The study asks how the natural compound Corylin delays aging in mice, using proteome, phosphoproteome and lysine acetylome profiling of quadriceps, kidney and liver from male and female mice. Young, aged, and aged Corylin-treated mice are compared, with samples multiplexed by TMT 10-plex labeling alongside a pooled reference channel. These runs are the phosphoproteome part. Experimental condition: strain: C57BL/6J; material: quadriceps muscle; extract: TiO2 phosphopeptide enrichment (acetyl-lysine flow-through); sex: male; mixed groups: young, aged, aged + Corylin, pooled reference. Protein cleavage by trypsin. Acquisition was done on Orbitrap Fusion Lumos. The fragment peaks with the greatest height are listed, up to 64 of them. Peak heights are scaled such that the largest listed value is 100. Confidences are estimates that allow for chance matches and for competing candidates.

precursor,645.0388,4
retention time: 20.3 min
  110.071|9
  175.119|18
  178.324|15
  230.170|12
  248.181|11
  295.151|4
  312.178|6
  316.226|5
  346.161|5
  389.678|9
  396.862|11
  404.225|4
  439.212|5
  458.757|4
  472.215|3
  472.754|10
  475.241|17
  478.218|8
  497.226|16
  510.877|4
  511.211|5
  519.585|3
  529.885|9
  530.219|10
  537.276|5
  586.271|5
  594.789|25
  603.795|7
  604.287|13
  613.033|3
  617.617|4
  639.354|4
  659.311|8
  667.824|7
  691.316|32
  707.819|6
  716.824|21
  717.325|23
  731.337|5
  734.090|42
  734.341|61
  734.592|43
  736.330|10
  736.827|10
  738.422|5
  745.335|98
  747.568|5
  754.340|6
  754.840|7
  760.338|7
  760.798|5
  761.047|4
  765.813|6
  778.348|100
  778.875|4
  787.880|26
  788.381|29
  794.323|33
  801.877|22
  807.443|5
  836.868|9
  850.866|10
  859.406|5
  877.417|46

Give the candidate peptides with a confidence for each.
(tmt)-QRSHS(ph)HEDEDGIVSSEYHR
Probability: 0.95

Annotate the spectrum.
175.119 = y1, 312.178 = y2, 475.241 = y3, 604.287 = y4, 691.316 = y5, 346.161 = y5++, 778.348 = y6, 389.678 = y6++, 877.417 = y7, 439.212 = y7++, 836.868 = y14++, 738.422 = b4, 765.813 = b10++, 510.877 = b10+++, 794.323 = b11++, 529.885 = b11+++, 850.866 = b12++, 295.151 = y2-NH3, 586.271 = y4-H2O, 760.338 = y6-H2O, 859.406 = y7-H2O, 807.443 = b5-H3PO4, 404.225 = b5-H3PO4++, 472.754 = b6-H3PO4++, 537.276 = b7-H3PO4++, 594.789 = b8-H3PO4++, 659.311 = b9-H3PO4++, 716.824 = b10-H3PO4++, 745.335 = b11-H3PO4++, 801.877 = b12-H3PO4++, 110.071 = imm. H, 230.170 = intact tag, 511.211 = b10+++ M+1, 530.219 = b11+++ M+1, 717.325 = b10-H3PO4++ M+1

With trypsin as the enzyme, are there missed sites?
1, C-terminal to R2.

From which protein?
Histidine rich calcium binding protein (Hrc, G5E8J6), residues 137 to 155.

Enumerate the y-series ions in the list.
y1, y2, y3, y4, y5, y6, y7 and y14.